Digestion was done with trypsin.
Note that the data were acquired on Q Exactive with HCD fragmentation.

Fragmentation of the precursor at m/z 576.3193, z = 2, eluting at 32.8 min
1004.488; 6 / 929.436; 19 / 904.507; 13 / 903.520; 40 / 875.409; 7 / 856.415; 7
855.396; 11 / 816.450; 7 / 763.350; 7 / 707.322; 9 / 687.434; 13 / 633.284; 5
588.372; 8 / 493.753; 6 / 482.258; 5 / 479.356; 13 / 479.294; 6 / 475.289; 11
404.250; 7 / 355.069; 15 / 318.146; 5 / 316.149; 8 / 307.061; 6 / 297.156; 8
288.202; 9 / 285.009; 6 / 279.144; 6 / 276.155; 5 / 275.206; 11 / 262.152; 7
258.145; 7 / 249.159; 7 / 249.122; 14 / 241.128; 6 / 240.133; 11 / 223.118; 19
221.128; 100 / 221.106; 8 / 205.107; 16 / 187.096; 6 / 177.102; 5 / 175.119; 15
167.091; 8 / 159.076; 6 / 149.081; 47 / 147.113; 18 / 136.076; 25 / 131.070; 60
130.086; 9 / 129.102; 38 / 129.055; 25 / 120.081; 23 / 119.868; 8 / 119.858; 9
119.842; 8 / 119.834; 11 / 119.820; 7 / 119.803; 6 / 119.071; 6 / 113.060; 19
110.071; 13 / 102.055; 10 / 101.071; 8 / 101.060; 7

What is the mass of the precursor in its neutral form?
1150.624 Da, calculated as (m/z − 1.00728) × 2.

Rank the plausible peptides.
TFSEVLAEKK
Certainty: near certain, 99%

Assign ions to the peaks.
102.055 is E immonium | 120.081 is F immonium | 129.102 is y1-18 | 130.086 is y1-17 | 147.113 is y1 | 221.128 is a2 | 249.122 is b2 | 275.206 is y2 | 316.149 is internal-SEV | 318.146 is b3-18 | 404.250 is y3 | 475.289 is y4 | 588.372 is y5 | 687.434 is y6 | 903.520 is y8

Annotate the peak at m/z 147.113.
It is y1 at m/z 147.113: the last residue (K), charge 1+.

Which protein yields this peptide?
Zinc finger CCCH domain-containing protein 11A (ZC3H11A, O75152), residues 405 to 414.

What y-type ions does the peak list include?
y1, y2, y3, y4, y5, y6 and y8.